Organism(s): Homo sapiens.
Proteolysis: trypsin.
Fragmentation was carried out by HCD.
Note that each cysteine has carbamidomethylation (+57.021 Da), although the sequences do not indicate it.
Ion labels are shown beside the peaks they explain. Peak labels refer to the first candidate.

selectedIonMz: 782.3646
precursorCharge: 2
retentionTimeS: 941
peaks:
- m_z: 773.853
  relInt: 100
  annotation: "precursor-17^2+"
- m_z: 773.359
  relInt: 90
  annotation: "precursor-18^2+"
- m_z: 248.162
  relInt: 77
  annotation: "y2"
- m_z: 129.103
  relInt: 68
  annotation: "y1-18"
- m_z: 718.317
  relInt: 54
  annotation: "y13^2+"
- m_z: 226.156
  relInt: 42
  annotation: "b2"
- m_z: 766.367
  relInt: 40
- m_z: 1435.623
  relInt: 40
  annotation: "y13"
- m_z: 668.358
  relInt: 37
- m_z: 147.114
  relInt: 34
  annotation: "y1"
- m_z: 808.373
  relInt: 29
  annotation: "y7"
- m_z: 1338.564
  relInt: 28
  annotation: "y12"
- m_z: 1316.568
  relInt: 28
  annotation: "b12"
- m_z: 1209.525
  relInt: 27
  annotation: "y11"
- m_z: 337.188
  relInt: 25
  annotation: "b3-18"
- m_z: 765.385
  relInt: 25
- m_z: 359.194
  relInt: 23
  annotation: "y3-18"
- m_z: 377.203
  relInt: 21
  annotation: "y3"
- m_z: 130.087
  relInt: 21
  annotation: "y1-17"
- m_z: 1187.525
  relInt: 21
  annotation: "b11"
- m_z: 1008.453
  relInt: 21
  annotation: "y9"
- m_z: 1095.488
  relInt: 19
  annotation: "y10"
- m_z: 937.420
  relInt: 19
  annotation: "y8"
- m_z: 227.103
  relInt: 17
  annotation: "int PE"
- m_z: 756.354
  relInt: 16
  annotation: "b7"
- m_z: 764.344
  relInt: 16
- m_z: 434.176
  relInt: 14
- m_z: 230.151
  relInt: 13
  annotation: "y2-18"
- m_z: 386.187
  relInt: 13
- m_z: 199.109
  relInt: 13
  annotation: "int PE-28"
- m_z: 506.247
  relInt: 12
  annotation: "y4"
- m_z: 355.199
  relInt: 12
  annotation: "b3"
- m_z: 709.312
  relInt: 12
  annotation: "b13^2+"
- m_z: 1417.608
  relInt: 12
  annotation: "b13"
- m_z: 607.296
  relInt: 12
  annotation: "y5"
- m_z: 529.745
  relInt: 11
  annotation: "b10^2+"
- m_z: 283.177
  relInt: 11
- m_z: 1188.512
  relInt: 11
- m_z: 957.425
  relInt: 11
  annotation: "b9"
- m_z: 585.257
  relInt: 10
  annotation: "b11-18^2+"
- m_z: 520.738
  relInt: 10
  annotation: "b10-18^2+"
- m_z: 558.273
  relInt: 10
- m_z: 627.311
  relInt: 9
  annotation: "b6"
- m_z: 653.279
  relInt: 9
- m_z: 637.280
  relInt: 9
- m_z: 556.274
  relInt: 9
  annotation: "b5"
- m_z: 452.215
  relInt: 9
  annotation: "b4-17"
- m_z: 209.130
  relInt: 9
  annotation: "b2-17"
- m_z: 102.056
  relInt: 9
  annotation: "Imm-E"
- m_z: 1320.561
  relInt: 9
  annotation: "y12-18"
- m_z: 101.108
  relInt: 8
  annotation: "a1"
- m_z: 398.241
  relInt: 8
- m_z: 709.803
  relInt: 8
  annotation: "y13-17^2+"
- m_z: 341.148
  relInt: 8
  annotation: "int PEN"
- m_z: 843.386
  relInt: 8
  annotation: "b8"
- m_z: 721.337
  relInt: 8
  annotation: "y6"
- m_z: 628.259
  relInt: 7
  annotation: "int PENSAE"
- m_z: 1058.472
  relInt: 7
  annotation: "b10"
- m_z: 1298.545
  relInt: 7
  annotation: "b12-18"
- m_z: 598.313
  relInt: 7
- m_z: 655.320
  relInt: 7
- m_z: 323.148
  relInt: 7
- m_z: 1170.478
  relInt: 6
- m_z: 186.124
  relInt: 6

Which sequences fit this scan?
KPENSAESNTEETK - 99%

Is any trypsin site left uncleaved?
It has none.